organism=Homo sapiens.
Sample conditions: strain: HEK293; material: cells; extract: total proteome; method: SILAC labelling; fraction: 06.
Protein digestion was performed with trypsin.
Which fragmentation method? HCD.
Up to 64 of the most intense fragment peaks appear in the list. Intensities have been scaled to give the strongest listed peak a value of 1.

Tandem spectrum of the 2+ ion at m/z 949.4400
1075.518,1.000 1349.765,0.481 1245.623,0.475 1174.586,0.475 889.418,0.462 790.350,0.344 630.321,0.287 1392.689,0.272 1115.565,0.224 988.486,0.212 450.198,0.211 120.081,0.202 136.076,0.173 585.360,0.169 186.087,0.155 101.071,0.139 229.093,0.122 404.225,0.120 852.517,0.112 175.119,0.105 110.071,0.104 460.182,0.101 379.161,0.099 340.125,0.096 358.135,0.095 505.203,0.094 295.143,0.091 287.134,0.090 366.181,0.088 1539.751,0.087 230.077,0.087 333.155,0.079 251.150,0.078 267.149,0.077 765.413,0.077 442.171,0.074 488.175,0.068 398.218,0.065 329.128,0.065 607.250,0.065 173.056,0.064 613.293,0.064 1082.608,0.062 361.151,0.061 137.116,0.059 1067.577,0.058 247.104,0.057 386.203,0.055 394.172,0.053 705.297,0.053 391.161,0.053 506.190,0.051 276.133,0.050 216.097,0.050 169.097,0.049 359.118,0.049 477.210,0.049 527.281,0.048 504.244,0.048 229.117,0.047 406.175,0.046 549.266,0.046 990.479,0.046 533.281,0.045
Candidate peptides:
#1 GDGQFFAVSVVC[+57.0215]PETGAR selected as M+1 (prob. 0.85)
Modifications: carbamidomethylation on C12
Intensity explained: 62%
Cleavages seen: 13 of 17
Protein match: Elongator complex protein 1 (ELP1, O95163)
Residues: 202-219
Species: Homo sapiens
Residues whose order the peaks leave open: G1-D2, P13-E14, T15-A17
Fragment ions:
1075.518,1.000 [y10] 1349.765,0.481 [?] 1245.623,0.475 [y12] 1174.586,0.475 [y11] 889.418,0.462 [y8] 790.350,0.344 [y7] 630.321,0.287 [y6] 1392.689,0.272 [y13] 1115.565,0.224 [?] 988.486,0.212 [y9] 450.198,0.211 [?] 120.081,0.202 [F immonium] 136.076,0.173 [?] 585.360,0.169 [?] 186.087,0.155 [internal-GQ] 101.071,0.139 [Q immonium] 229.093,0.122 [?] 404.225,0.120 [y4] 852.517,0.112 [?] 175.119,0.105 [y1] 110.071,0.104 [?] 460.182,0.101 [?] 379.161,0.099 [?] 340.125,0.096 [b4-H2O] 358.135,0.095 [b4] 505.203,0.094 [b5] 295.143,0.091 [internal-FF] 287.134,0.090 [?] 366.181,0.088 [internal-FFA] 1539.751,0.087 [y14] 230.077,0.087 [b3] 333.155,0.079 [internal-GQF] 251.150,0.078 [?] 267.149,0.077 [internal-FF-CO] 765.413,0.077 [?] 442.171,0.074 [?] 488.175,0.068 [b5-NH3] 398.218,0.065 [?] 329.128,0.065 [?] 607.250,0.065 [?] 173.056,0.064 [b2] 613.293,0.064 [y6-NH3] 1082.608,0.062 [?] 361.151,0.061 [?] 137.116,0.059 [?] 1067.577,0.058 [?] 247.104,0.057 [?] 386.203,0.055 [?] 394.172,0.053 [?] 705.297,0.053 [b7-H2O] 391.161,0.053 [?] 506.190,0.051 [?] 276.133,0.050 [internal-QF] 216.097,0.050 [?] 169.097,0.049 [?] 359.118,0.049 [?] 477.210,0.049 [a5] 527.281,0.048 [?] 504.244,0.048 [?] 229.117,0.047 [?] 406.175,0.046 [?] 549.266,0.046 [?] 990.479,0.046 [?] 533.281,0.045 [?]